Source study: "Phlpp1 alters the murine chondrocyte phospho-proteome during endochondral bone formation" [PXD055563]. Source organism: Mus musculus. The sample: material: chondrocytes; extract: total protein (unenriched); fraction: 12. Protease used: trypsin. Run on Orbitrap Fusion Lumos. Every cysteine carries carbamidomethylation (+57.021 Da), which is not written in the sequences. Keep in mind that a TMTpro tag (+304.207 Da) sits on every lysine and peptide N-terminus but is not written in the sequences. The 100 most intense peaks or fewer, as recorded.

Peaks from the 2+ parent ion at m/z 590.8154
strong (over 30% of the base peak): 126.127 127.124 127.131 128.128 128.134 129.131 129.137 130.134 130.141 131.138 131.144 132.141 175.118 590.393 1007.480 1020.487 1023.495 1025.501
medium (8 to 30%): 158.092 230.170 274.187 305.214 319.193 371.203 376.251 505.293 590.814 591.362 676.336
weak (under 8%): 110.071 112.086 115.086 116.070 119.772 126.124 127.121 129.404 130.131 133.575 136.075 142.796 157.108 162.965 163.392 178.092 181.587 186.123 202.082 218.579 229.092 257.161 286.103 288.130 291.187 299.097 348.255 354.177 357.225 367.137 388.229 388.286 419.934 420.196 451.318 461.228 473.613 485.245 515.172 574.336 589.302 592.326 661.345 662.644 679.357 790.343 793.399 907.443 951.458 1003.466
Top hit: AESSNNVR
Estimated confidence: 99%
Modified residues: only the fixed ones | Chemical formula: C41[13C]7H82N14[15N]2O18 | Monoisotopic mass: 1179.6169 Da | Precursor error: -0.5 ppm | Bond coverage: 6 of 7 | Protein match: Immunoglobulin superfamily member 3 (Igsf3, Q6ZQA6) | Measured neutral mass: 1179.616 Da
Fragment matches: 175.118 (y1); 274.187 (y2); 388.229 (y3); 676.336 (y6); 376.251 (b1); 505.293 (b2); 679.357 (b4); 793.399 (b5); 907.443 (b6); 157.108 (y1-H2O); 158.092 (y1-NH3); 257.161 (y2-NH3); 371.203 (y3-NH3); 485.245 (y4-NH3); 661.345 (b4-H2O); 348.255 (a1); 590.814 (prec++); 112.086 (immonium R-NH3); 305.214 (cleaved tag); 126.124 (reporter ion); 126.127 (reporter ion); 127.121 (reporter ion); 127.124 (reporter ion); 127.131 (reporter ion); 128.128 (reporter ion); 128.134 (reporter ion); 129.131 (reporter ion); 129.137 (reporter ion); 130.131 (reporter ion); 130.134 (reporter ion); 130.141 (reporter ion); 131.138 (reporter ion); 131.144 (reporter ion); 132.141 (reporter ion)